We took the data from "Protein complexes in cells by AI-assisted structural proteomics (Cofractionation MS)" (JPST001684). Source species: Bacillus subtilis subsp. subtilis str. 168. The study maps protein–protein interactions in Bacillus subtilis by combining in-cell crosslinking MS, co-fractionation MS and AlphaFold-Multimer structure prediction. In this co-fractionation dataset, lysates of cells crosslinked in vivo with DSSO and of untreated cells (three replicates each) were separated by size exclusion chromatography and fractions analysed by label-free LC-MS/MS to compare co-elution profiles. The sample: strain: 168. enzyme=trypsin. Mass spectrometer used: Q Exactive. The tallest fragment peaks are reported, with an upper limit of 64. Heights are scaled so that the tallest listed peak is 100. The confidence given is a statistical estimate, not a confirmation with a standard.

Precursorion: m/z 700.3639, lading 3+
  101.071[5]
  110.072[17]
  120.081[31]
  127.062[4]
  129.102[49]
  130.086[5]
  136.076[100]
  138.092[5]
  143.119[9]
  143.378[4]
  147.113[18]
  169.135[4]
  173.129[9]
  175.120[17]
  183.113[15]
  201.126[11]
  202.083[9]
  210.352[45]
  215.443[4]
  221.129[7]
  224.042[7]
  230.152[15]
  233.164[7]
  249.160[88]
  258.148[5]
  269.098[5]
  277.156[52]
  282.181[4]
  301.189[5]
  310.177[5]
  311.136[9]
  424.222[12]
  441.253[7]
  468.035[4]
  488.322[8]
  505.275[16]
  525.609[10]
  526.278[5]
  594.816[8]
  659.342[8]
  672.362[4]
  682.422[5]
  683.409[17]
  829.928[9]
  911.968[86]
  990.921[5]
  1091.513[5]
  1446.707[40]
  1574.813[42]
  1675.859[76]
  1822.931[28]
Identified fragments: 101.071 -> Imm-Q, 120.081 -> Imm-F, 136.076 -> Imm-Y, 175.120 -> y1, 230.152 -> internal-TK, 249.160 -> a2, 277.156 -> b2, 424.222 -> b3, 505.275 -> y4, 594.816 -> y10++, 659.342 -> y11++, 829.928 -> y14-NH3++, 911.968 -> y15++, 1446.707 -> y12, 1574.813 -> y13, 1675.859 -> y14, 1822.931 -> y15
Putative peptide: YLFTKEELEGLRDQTTR [0.99]
Molecular formula: C92H147N25O31
Precursor mass error: +0.2 ppm
Share of listed intensity explained: 66%
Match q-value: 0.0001
Source protein: 33 kDa chaperonin (hslO, P37565)
Protein's organism: Bacillus subtilis